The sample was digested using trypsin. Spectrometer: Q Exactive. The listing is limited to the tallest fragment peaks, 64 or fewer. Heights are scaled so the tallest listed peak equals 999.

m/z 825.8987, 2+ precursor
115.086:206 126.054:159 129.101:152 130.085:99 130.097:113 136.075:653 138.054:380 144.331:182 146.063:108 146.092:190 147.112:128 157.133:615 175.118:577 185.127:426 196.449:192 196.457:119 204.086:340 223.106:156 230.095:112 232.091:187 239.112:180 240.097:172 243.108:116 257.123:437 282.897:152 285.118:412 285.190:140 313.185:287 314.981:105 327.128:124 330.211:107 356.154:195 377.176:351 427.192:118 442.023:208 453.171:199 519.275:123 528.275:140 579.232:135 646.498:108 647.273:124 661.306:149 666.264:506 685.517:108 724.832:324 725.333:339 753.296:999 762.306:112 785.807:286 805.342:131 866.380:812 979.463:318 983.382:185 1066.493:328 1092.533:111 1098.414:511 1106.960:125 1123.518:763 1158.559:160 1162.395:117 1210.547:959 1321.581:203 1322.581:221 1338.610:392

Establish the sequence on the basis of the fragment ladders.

Precursor: m/z 825.8987; charge: 2+; neutral mass: 1649.783 Da.

y ladder, starting at 19.018 for water plus a proton, read from the C-terminus:
y1 175.118: +156.100 = R
y3 377.176: +202.058 = perhaps A + M, or D + S (order unknown)
y5 579.232: +202.056 = perhaps D + S (order unknown)
y6 666.264: +87.032 = S
y7 753.296: +87.032 = S
y8 866.380: +113.084 = L/I
y9 979.463: +113.083 = L/I
y10 1066.493: +87.030 = S
y11 1123.518: +57.025 = G
y12 1210.547: +87.029 = S
y13 1338.610: +128.063 = Q
Remainder from the last y ion to MH+: 312.18 = an unassigned stretch

b fragments, read from the N-terminus, starting with one proton (1.007):
b2 185.127: +184.120 = perhaps A + L/I (order unknown)
b3 313.185: +128.058 = Q
b5 528.275: +215.090 = perhaps N + T, or Q + S (order unknown)

Partial sequence: <184.120>QQSGSLLSS<202.056><202.058>R. Each L may be isoleucine.

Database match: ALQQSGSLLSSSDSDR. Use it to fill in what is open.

AL weighs 184.121, for the gap of 184.120.
SD weighs 202.059, for the gap of 202.056.
SD weighs 202.059, for the gap of 202.058.
Calculated mass 1649.786 Da; observed 1649.783 Da.

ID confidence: 99%
Fragment matches: 157.13 a2, 175.12 y1, 185.13 b2, 232.09 internal-SGS, 257.12 internal-QQ, 285.19 a3, 313.19 b3, 377.18 y3, 528.28 b5, 579.23 y5, 666.26 y6, 724.83 y14-H2O++, 725.33 y14-H2O++ 13C, 753.30 y7, 866.38 y8, 979.46 y9, 1066.49 y10, 1123.52 y11, 1210.55 y12, 1321.58 y13-NH3, 1322.58 y13-NH3 13C, 1338.61 y13